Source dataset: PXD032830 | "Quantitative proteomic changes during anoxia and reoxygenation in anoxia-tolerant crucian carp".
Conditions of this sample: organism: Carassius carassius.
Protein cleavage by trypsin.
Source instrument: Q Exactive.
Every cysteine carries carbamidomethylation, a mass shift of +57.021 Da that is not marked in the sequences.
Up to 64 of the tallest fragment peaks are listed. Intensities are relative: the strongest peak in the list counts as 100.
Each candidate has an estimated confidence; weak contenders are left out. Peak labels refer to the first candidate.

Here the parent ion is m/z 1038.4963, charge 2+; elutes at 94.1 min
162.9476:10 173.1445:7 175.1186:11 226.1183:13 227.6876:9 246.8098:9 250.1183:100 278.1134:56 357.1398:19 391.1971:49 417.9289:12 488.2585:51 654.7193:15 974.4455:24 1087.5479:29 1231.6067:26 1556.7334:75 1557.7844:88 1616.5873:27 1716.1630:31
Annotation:
175.1186	y1 +R
488.2585	y5
974.4455	y9
1087.5479	y10 +L
1556.7334	y15
278.1134	b2 +NY
391.1971	b3 +I
250.1183	a2
357.1398	int. PGSD
Sequences that fit: {"NYIEPGSDLLLEEDGNAAR": "90%"}
Molecular formula: C88H138N24O34
Mass error: -1.3 ppm
Observed mass: 2074.978 Da